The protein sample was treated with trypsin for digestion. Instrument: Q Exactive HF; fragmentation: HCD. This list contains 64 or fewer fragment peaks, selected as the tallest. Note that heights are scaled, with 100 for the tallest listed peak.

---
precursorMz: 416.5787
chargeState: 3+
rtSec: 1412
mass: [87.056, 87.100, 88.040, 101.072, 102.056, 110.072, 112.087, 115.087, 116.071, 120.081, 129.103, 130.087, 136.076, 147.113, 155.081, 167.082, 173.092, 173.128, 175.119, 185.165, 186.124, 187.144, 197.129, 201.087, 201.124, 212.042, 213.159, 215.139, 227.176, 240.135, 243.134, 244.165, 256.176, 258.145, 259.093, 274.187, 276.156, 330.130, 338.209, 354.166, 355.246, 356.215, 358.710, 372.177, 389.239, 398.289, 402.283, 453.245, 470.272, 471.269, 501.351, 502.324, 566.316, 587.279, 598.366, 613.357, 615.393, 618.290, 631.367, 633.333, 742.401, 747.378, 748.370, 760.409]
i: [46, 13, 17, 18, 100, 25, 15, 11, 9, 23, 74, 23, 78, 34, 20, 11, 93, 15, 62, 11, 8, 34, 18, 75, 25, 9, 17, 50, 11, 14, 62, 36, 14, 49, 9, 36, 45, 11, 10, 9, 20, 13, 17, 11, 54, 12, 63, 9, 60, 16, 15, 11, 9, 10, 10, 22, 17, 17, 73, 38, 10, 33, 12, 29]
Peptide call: RVVDYNVKVR 99%
Mods: none | Calculated monoisotopic mass: 1246.7146 Da | Backbone bonds with an ion: 8 of 9 | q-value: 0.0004 | Order not shown by the fragments: R1-V2
Matched peaks: {"y1+": 175.119, "y2+": 274.187, "y3+": 402.283, "y4+": 501.351, "y5+": 615.393, "b2+": 256.176, "b3+": 355.246, "b4+": 470.272, "b5+": 633.333, "b6+": 747.378, "y5-NH3+": 598.366, "b4-NH3+": 453.245, "N immonium": 87.056, "D immonium": 88.040, "R-NH3 immonium": 112.087, "Y immonium": 136.076}